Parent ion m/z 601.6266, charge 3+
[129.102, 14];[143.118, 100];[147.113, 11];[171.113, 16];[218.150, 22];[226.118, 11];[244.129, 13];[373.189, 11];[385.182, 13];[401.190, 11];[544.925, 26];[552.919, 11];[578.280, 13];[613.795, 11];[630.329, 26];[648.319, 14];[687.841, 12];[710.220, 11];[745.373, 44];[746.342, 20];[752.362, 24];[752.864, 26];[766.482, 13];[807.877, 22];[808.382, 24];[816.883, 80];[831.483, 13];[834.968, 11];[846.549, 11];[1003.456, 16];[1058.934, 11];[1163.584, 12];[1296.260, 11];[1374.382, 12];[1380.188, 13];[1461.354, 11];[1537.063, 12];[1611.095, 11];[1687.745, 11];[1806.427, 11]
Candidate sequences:
  AVEEDKKEEPATEEAK (prob. 0.99)
Calculated mass: 1801.8582 Da; Mass error: -0.1 ppm; Bond coverage: 10 of 15; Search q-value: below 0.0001; Protein: DEK-C domain-containing protein (CHLRE_12g513150v5, A8JH97); Protein positions: 446-461; Precursor neutral mass: 1801.858 Da; Order not fixed by the main ion series: A1-V2, T12-E14
Fragment ions:
[129.102, 14] "y1-H2O";[143.118, 100] "a2";[147.113, 11] "y1";[171.113, 16] "b2";[218.150, 22] "y2";[226.118, 11] "?";[244.129, 13] "internal-DK";[373.189, 11] "y7++";[385.182, 13] "?";[401.190, 11] "?";[544.925, 26] "y14+++";[552.919, 11] "?";[578.280, 13] "b10++";[613.795, 11] "b11++";[630.329, 26] "y11++";[648.319, 14] "y6";[687.841, 12] "y12++";[710.220, 11] "?";[745.373, 44] "y7";[746.342, 20] "?";[752.362, 24] "y13++";[752.864, 26] "y13++ isotope";[766.482, 13] "?";[807.877, 22] "y14-H2O++";[808.382, 24] "y14-H2O++ isotope";[816.883, 80] "y14++";[831.483, 13] "?";[834.968, 11] "?";[846.549, 11] "?";[1003.456, 16] "y9";[1058.934, 11] "?";[1163.584, 12] "?";[1296.260, 11] "?";[1374.382, 12] "?";[1380.188, 13] "?";[1461.354, 11] "?";[1537.063, 12] "?";[1611.095, 11] "?";[1687.745, 11] "?";[1806.427, 11] "?"

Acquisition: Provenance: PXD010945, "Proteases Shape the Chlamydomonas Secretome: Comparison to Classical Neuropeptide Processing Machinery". The sample derives from Chlamydomonas reinhardtii. Experimental condition: material: soluble secretome of mating gametes; extract: SDS-PAGE gel slice, tryptic digest. Digest: trypsin. Acquisition was done on Orbitrap Fusion.